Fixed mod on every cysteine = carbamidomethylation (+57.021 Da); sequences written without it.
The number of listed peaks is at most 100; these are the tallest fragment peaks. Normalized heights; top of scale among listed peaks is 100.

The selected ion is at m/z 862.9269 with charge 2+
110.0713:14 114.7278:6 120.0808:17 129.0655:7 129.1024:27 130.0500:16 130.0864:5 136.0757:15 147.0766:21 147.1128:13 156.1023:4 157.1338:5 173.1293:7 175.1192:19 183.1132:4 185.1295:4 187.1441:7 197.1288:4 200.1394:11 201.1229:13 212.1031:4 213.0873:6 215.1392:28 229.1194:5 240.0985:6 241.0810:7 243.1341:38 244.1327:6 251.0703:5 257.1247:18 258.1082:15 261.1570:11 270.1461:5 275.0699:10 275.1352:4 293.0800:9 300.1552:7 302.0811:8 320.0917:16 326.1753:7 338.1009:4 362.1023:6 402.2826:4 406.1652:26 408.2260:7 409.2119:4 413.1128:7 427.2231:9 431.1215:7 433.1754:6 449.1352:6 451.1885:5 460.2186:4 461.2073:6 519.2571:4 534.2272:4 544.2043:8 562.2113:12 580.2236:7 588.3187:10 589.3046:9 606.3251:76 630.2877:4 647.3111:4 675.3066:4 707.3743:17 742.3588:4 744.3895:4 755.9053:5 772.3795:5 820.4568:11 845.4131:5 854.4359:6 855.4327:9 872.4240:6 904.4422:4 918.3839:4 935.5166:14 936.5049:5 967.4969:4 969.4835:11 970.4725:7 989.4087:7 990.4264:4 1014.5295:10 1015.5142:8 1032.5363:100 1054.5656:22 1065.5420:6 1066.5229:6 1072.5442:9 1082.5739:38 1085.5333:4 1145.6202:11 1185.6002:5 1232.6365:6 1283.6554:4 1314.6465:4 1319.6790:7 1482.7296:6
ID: LEM[Dioxidation]SSLPDLTPTFNK
ID confidence: high
Calculated mass: 1723.8339 Da
Cleavages seen: 10 of 14
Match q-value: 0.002
Source protein: Laminin subunit beta-3 (LAMB3, Q13751)
Measured neutral mass: 1723.839 Da
Marked peaks: immonium F 120.0808; y1-H2O 129.1024; y1-NH3 130.0864; y1 147.1128; internal SL-CO 173.1293; internal SL-H2O 183.1132; internal SL 201.1229; internal PD 213.0873; a2 215.1392; internal DL 229.1194; b2 243.1341; y2-NH3 244.1327; internal M[Dioxidation]S 251.0703; y2 261.1570; internal EM[Dioxidation]-H2O 275.0699; internal EM[Dioxidation] 293.0800; internal TPT 300.1552; internal M[Dioxidation]SS-H2O 320.0917; internal M[Dioxidation]SS 338.1009; b3 406.1652; y3 408.2260; internal M[Dioxidation]SSL 451.1885; internal PTFN 460.2186; b5-H2O 562.2113; b5 580.2236; y5-H2O 588.3187; y5-NH3 589.3046; y5 606.3251; b6-H2O 675.3066; y6 707.3743; y7 820.4568; y9-H2O 1014.5295; y9-NH3 1015.5142; y9 1032.5363; y10 1145.6202; y12 1319.6790; y13 1482.7296

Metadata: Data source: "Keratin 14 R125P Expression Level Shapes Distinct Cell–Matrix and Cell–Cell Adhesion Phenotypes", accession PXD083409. The sample was taken from Homo sapiens. Recorded for this sample: material: integrin adhesion complexes from keratinocytes; time: 72 h culture; extract: DTBP-crosslinked integrin adhesion complex isolation, in-gel trypsin digestion. Cleaved with trypsin. Data acquired on Q Exactive HF.